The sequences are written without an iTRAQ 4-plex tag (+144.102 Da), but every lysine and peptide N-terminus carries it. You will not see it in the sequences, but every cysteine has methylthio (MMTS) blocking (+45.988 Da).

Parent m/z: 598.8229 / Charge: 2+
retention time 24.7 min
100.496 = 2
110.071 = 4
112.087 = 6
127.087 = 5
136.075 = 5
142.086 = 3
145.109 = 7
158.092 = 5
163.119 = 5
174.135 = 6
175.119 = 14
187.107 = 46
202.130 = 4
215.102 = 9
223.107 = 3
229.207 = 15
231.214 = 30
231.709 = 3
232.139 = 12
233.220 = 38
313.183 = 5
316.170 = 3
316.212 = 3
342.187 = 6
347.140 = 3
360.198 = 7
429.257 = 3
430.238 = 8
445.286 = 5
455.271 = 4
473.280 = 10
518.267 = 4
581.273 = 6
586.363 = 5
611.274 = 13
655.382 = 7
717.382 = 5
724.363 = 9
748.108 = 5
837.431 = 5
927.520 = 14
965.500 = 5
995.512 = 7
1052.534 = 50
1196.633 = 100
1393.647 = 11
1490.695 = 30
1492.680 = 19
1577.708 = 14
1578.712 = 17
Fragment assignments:
- 112.087: Imm-R-NH3
- 136.075: Imm-Y
- 145.109: intact tag
- 158.092: y1-NH3
- 174.135: a1
- 175.119: y1
- 202.130: b1
- 232.139: y2
- 342.187: b3-H2O
- 360.198: b3
- 445.286: a4
- 455.271: b4-H2O
- 473.280: b4
- 586.363: b5
- 611.274: y5
- 655.382: b6-H2O
- 724.363: y6
- 837.431: y7
- 965.500: b8
- 995.512: y9
- 1196.633: p
Potential peptides:
1. GGTLISYEGR - high, 99%
Mods: only the fixed ones
Calculated monoisotopic mass: 1195.6319 Da
Bond coverage: 6 of 9
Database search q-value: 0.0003
Observed mass: 1195.631 Da
Residues whose order the peaks leave open: G2-T3, S6-E8

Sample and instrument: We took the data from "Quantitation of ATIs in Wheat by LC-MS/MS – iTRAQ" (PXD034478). Organisms in this study: Triticum aestivum and Triticum turgidum subsp. durum. The sample: material: wholemeal flour (grain); extract: total extractable protein (50% 1-propanol, Tris-HCl, DTT), tryptic peptides; itraq mix: control cultivar (114, 116) and ATI-silenced line (115, 117). The proteins had been digested by trypsin. The instrument in this experiment was Q Exactive HF.